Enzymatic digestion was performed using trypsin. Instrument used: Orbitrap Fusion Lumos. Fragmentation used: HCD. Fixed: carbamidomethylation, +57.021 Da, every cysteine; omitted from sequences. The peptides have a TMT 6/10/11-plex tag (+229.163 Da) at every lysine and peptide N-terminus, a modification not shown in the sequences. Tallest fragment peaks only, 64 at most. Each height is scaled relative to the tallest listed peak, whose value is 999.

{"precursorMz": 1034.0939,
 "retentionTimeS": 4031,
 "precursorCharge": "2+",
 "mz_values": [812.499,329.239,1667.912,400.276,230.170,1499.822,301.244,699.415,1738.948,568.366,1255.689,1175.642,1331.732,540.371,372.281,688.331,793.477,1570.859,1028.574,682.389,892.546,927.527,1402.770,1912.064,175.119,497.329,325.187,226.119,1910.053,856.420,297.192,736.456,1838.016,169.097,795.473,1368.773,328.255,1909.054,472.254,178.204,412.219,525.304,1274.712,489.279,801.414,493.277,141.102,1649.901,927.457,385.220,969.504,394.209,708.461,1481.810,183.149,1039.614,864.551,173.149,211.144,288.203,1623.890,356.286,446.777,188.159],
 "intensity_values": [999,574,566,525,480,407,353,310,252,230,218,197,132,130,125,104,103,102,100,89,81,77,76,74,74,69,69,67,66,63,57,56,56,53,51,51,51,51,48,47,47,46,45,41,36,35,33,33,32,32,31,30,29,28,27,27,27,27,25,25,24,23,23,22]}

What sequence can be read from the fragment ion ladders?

The precursor appears at m/z 1034.0939 with charge 2+; its neutral mass is 2066.173 Da.

y-ion ladder, read starting at the C-terminus, from H2O plus a proton (19.018):
y1 175.119: +156.101 = R
y2 288.203: +113.084 = L/I
y4 489.279: +201.076 = perhaps N + S (order unknown)
y6 699.415: +210.136 = perhaps L/I + P (order unknown)
y7 812.499: +113.084 = L/I
y8 927.527: +115.028 = D
y9 1028.574: +101.047 = T
y10 1175.642: +147.068 = F
y11 1274.712: +99.070 = V
y12 1331.732: +57.020 = G
y13 1402.770: +71.038 = A
y14 1499.822: +97.052 = P
y15 1570.859: +71.037 = A
y16 1667.912: +97.053 = P
y17 1738.948: +71.036 = A
MH+ exceeds the last y ion by 328.23, corresponding to V with the terminal +229.16

b-ion ladder, read starting at the N-terminus, from a single proton (1.007):
b1 329.239: +328.232 = V with the terminal +229.16
b2 400.276: +71.037 = A
b3 497.329: +97.053 = P
b4 568.366: +71.037 = A
b6 736.456: +168.090 = perhaps A + P (order unknown)
b7 793.477: +57.021 = G
b8 892.546: +99.069 = V
b9 1039.614: +147.068 = F
b11 1255.689: +216.075 = perhaps D + T, or E + S (order unknown)
b12 1368.773: +113.084 = L/I

From these steps alone: VAPAPAGVFTDL<gap 210.136><gap 201.076>LR. Each L may be isoleucine.

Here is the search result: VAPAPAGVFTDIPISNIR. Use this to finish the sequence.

PI accounts for the 210.136 gap (calc. 210.137).
SN accounts for the 201.076 gap (calc. 201.075).
The peptide's calculated mass is 2066.173 Da.

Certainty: almost certain, 99%
Matched peaks: 141.102 internal AP-28; 169.097 internal AP; 175.119 y1; 183.149 internal IP-28; 211.144 internal IP; 226.119 internal PAG; 230.170 whole tag; 288.203 y2; 301.244 a1; 325.187 internal PAGV; 329.239 b1; 372.281 a2; 385.220 y3-17; 394.209 internal PAPAG; 400.276 b2; 412.219 internal PISN; 472.254 y4-17; 489.279 y4; 493.277 internal PAPAGV; 497.329 b3; 525.304 internal PISNI; 540.371 a4; 568.366 b4; 682.389 y6-17; 699.415 y6; 708.461 a6; 736.456 b6; 793.477 b7; 795.473 y7-17; 812.499 y7; 864.551 a8; 892.546 b8; 927.527 y8; 1028.574 y9; 1039.614 b9; 1175.642 y10; 1255.689 b11; 1274.712 y11; 1331.732 y12; 1368.773 b12; 1402.770 y13; 1481.810 y14-18; 1499.822 y14; 1570.859 y15; 1649.901 y16-18; 1667.912 y16; 1738.948 y17